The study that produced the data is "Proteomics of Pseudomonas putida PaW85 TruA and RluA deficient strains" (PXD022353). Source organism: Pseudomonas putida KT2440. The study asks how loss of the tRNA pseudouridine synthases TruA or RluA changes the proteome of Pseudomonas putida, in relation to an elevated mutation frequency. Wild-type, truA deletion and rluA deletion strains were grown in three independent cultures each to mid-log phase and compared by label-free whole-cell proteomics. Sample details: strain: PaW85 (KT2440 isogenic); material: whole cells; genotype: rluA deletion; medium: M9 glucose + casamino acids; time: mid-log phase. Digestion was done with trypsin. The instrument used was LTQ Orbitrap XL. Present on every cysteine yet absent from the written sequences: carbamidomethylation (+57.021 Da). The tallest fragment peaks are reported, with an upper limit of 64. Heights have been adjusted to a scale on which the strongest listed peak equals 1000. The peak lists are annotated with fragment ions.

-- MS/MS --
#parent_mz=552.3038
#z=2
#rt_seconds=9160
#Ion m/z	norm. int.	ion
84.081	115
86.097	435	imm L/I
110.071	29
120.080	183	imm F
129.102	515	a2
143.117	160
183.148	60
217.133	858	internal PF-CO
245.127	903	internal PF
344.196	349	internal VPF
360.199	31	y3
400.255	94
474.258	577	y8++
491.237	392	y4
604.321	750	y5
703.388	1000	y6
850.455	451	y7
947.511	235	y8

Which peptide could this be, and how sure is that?
GVPFVIMQGR
How sure: high, 99%

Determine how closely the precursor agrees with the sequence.
Calc. m/z 552.3051, error -2.4 ppm.